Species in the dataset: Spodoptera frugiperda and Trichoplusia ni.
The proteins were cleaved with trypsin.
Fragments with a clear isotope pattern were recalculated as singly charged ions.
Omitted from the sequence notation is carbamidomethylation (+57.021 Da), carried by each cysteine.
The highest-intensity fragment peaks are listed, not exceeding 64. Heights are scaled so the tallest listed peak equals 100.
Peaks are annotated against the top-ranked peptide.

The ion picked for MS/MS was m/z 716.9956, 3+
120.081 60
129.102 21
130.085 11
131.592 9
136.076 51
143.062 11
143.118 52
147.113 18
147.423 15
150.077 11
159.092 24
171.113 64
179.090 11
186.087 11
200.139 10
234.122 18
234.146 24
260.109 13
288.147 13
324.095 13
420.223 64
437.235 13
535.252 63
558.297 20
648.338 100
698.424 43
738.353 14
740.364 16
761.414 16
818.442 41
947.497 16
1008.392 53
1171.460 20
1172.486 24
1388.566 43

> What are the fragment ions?
147.113: y1, 234.146: y2, 420.223: y3, 535.252: y4, 648.338: y5, 761.414: y6, 818.442: y7, 947.497: y8, 171.113: b2, 738.353: b7, 1388.566: b13, 129.102: y1-H2O, 130.085: y1-NH3, 143.118: a2, 120.081: immonium F, 159.092: immonium W

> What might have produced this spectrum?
{"VAETEHAFDSDEGIIDWSK": "very strong, 99%"}

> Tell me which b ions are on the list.
b2, b7 and b13.